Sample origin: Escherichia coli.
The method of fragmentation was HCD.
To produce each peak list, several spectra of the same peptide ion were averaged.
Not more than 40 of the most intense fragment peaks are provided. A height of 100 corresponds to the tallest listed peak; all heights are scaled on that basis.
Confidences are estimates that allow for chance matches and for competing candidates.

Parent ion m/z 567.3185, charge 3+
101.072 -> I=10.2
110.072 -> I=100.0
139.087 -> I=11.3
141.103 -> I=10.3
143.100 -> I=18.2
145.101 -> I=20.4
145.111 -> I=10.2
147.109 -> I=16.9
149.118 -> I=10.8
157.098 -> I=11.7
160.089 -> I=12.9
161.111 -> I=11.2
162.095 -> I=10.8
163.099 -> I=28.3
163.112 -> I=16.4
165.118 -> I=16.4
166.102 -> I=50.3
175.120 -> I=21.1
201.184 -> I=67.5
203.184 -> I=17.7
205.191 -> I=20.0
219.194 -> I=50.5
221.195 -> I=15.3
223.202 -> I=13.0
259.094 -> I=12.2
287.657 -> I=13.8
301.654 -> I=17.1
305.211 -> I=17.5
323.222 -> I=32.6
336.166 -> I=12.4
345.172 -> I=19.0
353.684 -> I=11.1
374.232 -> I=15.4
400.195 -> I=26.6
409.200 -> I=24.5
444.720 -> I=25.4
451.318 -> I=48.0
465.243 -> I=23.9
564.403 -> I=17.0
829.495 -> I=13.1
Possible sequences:
1. (+304.21)-C(+57.02)HSQAFTIK(+304.21)	99%
Explained intensity: 38%
Backbone bonds with an ion: 7 of 8
Protein match: Aspartate-semialdehyde dehydrogenase (asd, P0A9Q9)
Protein positions: 273-281
Protein's organism: Escherichia coli
Labelled peaks: y1 +K(+304.21) 451.32; y2 +I 564.40; b1 +(+304.21)-C(+57.02) 465.24; b2^2+ +H 301.65; b3^2+ +S 345.17; b4^2+ +Q 409.20; b5^2+ +A 444.72; b3-18^2+ 336.17; b4-18^2+ 400.20; immonium Q 101.07; immonium H 110.07; tag ion 305.21